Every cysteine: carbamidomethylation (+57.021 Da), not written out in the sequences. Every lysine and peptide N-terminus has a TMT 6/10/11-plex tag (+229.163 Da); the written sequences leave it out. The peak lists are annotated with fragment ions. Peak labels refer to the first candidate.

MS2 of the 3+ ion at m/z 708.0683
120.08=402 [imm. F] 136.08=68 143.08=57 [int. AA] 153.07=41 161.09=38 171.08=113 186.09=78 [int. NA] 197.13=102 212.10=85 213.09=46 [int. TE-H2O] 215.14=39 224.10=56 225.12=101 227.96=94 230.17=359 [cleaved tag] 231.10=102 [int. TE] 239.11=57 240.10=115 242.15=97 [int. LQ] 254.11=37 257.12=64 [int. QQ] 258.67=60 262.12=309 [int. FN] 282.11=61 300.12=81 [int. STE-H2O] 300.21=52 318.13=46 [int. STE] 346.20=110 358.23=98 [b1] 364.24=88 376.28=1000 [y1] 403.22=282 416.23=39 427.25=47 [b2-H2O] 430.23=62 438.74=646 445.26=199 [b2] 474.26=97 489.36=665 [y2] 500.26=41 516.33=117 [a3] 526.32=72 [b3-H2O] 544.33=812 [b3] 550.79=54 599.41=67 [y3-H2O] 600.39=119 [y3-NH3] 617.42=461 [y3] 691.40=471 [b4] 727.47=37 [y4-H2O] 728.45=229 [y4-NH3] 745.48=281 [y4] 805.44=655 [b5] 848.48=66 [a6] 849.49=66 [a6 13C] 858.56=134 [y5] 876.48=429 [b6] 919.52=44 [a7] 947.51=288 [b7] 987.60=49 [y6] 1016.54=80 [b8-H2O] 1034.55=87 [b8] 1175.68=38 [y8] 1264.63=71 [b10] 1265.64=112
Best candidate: QSVFNAASTELQQLK (prob. 0.99)
Modified residues: only the fixed ones
Molecular formula: C88[13C]8H158N22[15N]2O29
Matched intensity: 76%
Bonds covered: 14 of 14
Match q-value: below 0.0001
Source protein: Kinesin heavy chain (Khc, P17210)
Position in protein: 543-557
Order not fixed by the main ion series: none

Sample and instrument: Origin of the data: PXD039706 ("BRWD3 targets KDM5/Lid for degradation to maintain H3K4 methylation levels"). Sample from Drosophila melanogaster. Recorded for this sample: material: embryos; time: 18-24 h after egg laying; extract: anti-HA immunoprecipitation; mixed conditions: BRWD3-HA IP and Oregon-R control IP, 3 replicates each. Digestion of the proteins employed trypsin. Mass spectrometer Orbitrap Fusion, fragmentation HCD.